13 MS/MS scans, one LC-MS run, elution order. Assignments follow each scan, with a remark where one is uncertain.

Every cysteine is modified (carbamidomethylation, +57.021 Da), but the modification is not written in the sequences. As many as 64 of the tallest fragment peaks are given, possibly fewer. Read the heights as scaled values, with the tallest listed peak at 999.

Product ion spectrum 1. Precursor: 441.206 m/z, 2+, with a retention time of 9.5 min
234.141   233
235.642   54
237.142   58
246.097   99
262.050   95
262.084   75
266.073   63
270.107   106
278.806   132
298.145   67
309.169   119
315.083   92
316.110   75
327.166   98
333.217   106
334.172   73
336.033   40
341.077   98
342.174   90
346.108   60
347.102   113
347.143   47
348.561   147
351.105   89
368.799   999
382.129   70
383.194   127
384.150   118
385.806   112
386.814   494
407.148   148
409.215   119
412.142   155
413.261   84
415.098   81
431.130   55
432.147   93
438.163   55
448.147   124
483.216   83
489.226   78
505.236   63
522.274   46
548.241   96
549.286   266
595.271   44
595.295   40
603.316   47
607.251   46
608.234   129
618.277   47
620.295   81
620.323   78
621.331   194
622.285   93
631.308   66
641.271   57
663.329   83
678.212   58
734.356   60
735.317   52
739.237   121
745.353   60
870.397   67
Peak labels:
* 549.286 = y5
* 234.141 = y2
* 448.147 = b4
* 384.150 = b4-CH4SO
* 333.217 = y3
* 620.323 = y6
* 262.084 = b2
* 734.356 = y7
Match: M(ox)NADTVSK - 0.90
Modified residues: oxidation on M1

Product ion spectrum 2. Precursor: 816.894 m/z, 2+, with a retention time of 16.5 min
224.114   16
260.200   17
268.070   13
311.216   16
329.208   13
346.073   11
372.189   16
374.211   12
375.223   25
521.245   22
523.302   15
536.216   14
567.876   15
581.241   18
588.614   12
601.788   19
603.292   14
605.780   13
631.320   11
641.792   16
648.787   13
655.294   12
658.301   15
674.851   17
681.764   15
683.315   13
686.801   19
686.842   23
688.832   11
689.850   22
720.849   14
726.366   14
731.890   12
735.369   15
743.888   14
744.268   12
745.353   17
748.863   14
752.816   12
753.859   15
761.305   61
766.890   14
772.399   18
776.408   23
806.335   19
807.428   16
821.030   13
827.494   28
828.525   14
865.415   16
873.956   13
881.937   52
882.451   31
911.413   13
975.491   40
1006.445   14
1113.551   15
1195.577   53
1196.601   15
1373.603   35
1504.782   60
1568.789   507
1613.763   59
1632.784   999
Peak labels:
* 1632.784 = precursor
* 975.491 = y8
* 1373.603 = b11
* 375.223 = y3
* 686.842 = y11^2+
* 521.245 = b4
* 260.200 = y2
* 658.301 = b5
* 374.211 = b3
Match: M(ox)LLM(ox)HSNNREDIK - 0.90
Modified residues: oxidation on M1 and oxidation on M4

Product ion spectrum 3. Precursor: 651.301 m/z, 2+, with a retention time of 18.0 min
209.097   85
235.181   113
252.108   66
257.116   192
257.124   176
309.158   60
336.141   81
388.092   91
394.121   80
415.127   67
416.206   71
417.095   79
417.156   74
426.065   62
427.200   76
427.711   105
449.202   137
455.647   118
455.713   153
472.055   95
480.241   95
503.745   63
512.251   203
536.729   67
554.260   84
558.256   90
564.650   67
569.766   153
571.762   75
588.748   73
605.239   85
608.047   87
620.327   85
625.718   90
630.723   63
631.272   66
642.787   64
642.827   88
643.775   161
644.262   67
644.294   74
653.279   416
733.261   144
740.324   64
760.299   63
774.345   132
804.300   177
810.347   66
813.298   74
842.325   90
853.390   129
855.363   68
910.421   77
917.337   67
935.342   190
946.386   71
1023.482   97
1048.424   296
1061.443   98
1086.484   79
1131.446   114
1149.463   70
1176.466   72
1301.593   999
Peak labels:
* 1301.593 = precursor
* 512.251 = y9^2+
* 455.713 = y8^2+
* 569.766 = y10^2+
* 449.202 = b4
* 853.390 = y7
* 1023.482 = y9
* 910.421 = y8
* 427.200 = y7^2+
* 855.363 = b8
* 642.787 = precursor-NH3^2+
* 740.324 = b7
* 503.745 = y9-NH3^2+
Match: YDLGPGHDHYK - 0.99
Modified residues: none

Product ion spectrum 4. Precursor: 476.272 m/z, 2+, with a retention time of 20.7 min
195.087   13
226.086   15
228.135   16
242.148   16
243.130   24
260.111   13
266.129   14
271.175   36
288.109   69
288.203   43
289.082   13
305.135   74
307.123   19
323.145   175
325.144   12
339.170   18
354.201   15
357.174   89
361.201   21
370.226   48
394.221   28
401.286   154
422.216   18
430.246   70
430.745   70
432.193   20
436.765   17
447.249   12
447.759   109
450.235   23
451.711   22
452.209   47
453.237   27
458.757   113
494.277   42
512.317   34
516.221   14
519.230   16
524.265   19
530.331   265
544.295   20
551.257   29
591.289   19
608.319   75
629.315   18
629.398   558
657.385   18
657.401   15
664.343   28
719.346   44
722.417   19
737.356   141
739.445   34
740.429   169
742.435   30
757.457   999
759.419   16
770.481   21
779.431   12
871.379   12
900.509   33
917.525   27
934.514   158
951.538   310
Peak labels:
* 757.457 = y6
* 629.398 = y5
* 951.538 = precursor
* 530.331 = y4
* 323.145 = b3
* 740.429 = y6-NH3
* 401.286 = y3
* 447.759 = y7^2+
* 357.174 = int. QVE
* 305.135 = b3-H2O
* 370.226 = y6-H2O^2+
* 288.203 = y2
* 271.175 = y2-NH3
* 512.317 = y4-H2O
* 739.445 = y6-H2O
* 551.257 = b5
* 394.221 = a4
* 664.343 = b6
* 422.216 = b4
* 228.135 = int. QV
* 759.419 = b7-H2O
* 195.087 = b2
Match: GHQVEILR - 0.99
Modified residues: none

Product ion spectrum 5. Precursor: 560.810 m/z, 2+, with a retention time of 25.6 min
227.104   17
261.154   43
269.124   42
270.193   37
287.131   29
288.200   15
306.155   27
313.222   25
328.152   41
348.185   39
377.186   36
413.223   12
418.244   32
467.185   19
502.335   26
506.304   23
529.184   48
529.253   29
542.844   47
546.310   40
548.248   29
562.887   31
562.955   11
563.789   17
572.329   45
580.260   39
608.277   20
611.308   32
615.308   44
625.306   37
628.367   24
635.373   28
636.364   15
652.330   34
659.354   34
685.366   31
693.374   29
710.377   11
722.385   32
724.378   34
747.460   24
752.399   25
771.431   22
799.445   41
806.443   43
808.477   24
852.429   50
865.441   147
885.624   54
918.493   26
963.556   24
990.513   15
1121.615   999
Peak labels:
* 615.308 = b5
* 799.445 = b7
* 270.193 = b2
* 418.244 = y3-NH3
* 722.385 = y6
* 506.304 = y4
* 990.513 = y8-NH3
Match: LRESEALFR - 0.90
Modified residues: none

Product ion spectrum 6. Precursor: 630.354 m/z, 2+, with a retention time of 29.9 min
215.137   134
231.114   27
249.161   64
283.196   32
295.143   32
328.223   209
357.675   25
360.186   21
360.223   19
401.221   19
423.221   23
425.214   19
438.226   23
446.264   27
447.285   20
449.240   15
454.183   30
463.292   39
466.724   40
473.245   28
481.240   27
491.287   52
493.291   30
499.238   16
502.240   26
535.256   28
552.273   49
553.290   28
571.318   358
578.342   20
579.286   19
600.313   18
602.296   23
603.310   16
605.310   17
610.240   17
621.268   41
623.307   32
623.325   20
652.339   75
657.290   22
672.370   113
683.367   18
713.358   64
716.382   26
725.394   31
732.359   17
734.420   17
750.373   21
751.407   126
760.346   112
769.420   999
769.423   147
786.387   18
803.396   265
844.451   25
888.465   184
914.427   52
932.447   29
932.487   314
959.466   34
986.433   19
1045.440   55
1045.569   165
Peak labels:
* 769.420 = y8
* 571.318 = y6
* 932.487 = y9
* 328.223 = b3
* 1045.569 = y10
* 215.137 = b2
* 751.407 = y8-H2O
* 672.370 = y7
* 491.287 = b4
* 463.292 = a4
* 481.240 = int. PTPNA
* 425.214 = int. PNAAA
* 360.223 = y4
Match: TILYPTPNAAAK - 0.99
Modified residues: none

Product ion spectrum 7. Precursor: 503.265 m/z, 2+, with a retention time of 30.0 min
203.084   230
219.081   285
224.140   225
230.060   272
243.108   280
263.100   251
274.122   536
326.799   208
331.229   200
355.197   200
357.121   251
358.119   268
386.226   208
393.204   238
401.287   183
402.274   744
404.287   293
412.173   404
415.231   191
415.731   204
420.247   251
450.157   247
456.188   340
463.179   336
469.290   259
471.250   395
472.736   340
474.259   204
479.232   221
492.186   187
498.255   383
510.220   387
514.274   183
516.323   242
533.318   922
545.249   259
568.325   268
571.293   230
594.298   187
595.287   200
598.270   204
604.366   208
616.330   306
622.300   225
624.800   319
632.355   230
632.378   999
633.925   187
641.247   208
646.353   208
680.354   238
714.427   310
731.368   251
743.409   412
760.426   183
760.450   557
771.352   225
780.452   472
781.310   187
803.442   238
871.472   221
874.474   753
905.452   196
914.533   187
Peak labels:
* 632.378 = y6
* 533.318 = y5
* 874.474 = y8
* 402.274 = y4
* 760.450 = y7
* 274.122 = int. MAA
* 743.409 = y7-NH3
* 456.188 = b4-NH3
* 357.121 = b3-NH3
* 331.229 = y3
Match: MNQVMAALK - 0.99
Modified residues: none

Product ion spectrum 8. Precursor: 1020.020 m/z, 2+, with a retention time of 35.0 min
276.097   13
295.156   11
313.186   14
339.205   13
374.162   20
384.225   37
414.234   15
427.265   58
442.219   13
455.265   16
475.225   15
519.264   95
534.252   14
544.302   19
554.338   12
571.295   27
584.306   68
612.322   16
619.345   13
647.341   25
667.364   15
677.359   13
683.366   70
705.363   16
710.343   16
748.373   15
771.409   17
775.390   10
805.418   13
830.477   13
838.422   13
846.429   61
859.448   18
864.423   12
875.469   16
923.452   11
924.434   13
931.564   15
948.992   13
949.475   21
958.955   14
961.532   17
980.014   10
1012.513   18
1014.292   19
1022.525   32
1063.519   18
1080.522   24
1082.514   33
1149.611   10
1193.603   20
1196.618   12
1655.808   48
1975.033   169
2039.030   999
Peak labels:
* 2039.030 = precursor
* 519.264 = y4
* 683.366 = b8
* 584.306 = b7
* 846.429 = b9
* 427.265 = a6
* 1655.808 = y15
* 384.225 = b5
* 1080.522 = y10
* 1193.603 = y11
* 455.265 = b6
* 313.186 = b4
* 948.992 = y18^2+
Match: AAGIAAEVYLGTSGMKPQM(ox)K - 0.85 or AAGIAAEVYLGTSGM(ox)KPQMK - 0.05
Modified residues: oxidation on M19

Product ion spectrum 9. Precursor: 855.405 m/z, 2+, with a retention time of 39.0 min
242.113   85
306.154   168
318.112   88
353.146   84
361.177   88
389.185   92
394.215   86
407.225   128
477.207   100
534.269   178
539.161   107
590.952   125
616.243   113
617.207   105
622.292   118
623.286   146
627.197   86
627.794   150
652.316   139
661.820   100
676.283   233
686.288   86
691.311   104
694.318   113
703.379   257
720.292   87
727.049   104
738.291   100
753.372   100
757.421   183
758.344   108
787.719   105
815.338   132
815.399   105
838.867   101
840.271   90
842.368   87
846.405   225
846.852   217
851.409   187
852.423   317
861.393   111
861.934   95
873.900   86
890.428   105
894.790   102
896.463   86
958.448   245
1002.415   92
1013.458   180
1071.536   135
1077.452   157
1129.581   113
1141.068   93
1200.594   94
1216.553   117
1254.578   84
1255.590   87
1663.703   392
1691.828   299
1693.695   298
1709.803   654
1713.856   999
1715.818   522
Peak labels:
* 1709.803 = precursor
* 846.405 = precursor-H2O^2+
* 851.409 = y7
* 534.269 = y4
* 306.154 = y2
* 652.316 = y11-H2O^2+
* 389.185 = b4
* 842.368 = b8-NH3
Match: GMTVEQNVM(ox)AVVEMR - 0.90
Modified residues: oxidation on M9

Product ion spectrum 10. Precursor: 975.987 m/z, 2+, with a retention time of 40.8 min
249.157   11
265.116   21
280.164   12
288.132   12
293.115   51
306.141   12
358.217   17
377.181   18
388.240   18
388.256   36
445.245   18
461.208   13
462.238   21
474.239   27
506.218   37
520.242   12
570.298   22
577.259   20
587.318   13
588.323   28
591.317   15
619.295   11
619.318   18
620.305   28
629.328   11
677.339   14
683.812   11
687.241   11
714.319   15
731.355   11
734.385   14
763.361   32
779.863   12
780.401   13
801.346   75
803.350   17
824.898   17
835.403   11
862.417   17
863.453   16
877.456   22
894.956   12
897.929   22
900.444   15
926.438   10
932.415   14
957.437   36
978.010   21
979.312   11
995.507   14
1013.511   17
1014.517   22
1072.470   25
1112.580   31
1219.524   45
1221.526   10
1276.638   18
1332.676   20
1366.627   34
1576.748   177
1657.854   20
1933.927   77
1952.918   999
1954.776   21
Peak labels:
* 293.115 = b2
* 506.218 = b4
* 388.256 = y4
* 763.361 = y7
* 1112.580 = y10
* 265.116 = a2
* 1332.676 = y12
* 619.318 = b5
* 1013.511 = y9
* 591.317 = a5
* 995.507 = y9-H2O
* 780.401 = y14^2+
* 629.328 = y11-H2O^2+
Match: YEVNIGYVHLMEDAGLK - 0.90
Modified residues: none
Likely co-fragmented peptide: ASFAPLFFDGVSHDESAR, charge 2, m/z 976.96; its peaks: b4 377.181, b5 474.239, y5 577.259, b6 587.318, y6 714.319, b7 734.385, y7 801.346, y9 957.437, y10 1072.470, y14 1576.748

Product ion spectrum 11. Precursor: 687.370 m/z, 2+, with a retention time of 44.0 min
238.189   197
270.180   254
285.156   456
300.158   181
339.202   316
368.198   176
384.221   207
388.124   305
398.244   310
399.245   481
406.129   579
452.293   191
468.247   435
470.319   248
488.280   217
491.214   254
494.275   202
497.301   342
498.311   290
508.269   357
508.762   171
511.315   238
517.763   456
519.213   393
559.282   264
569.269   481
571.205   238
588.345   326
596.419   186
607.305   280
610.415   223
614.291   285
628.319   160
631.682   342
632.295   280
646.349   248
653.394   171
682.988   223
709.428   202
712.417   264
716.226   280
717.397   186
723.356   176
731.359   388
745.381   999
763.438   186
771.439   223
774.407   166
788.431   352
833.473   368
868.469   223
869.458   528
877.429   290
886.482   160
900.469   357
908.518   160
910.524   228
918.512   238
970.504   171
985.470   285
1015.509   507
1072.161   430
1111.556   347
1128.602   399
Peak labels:
* 1015.509 = b9
* 285.156 = b3
* 1128.602 = b10
* 1111.556 = b10-NH3
* 497.301 = b5
* 877.429 = y7
* 868.469 = b8
* 384.221 = b4
Match: VNAVLIEEM(ox)LIN - 0.90
Modified residues: oxidation on M9

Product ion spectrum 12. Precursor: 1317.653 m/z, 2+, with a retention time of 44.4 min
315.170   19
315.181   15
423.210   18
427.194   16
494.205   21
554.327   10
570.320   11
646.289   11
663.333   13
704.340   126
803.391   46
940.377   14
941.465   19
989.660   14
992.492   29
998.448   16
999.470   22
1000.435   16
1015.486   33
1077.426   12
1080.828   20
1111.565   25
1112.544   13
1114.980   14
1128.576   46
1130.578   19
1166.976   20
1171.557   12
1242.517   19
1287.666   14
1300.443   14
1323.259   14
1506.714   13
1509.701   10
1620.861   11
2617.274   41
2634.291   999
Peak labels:
* 2634.291 = precursor
* 704.340 = y6
* 1128.576 = b10
* 1015.486 = b9
* 1111.565 = b10-NH3
* 494.205 = y4
* 1130.578 = y10-CH4SO
* 998.448 = b9-NH3
* 1506.714 = y14
* 570.320 = b5
Match: QIQSLEQMGIPAGSYDLVPLDGM(ox)R - 0.60

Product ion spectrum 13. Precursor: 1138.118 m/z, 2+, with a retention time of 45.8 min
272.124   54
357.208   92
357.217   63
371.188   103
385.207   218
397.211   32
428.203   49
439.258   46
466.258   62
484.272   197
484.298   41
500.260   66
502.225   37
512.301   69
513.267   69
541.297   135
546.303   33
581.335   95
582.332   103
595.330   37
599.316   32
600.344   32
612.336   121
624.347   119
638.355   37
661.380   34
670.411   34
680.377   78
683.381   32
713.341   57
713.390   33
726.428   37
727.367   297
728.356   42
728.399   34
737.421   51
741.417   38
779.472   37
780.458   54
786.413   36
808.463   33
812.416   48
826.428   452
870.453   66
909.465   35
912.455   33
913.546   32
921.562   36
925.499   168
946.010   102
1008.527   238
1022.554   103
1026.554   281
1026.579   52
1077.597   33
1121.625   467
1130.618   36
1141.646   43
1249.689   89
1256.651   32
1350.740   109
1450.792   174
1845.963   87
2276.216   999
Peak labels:
* 1121.625 = b12-H2O
* 826.428 = b9
* 727.367 = b8
* 1026.554 = b11
* 1008.527 = b11-H2O
* 385.207 = b4
* 484.272 = b5
* 925.499 = b10
* 541.297 = b6
* 612.336 = b7
* 1350.740 = y12
* 946.010 = y18^2+
* 1249.689 = y11
* 466.258 = b5-H2O
* 272.124 = b3
* 599.316 = int. PPAVFS
Match: EAAIVGADVVTIPPAVFSDLYK - 0.85
Modified residues: none

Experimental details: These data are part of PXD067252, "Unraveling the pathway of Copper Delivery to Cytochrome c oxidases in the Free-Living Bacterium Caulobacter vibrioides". Taxon: Caulobacter vibrioides NA1000. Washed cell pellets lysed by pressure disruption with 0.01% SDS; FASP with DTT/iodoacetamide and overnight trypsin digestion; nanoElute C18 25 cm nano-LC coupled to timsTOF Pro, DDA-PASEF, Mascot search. Conditions of this sample: strain: NA1000; material: whole cells. Cleavage enzyme: trypsin. Data were collected on timsTOF Pro.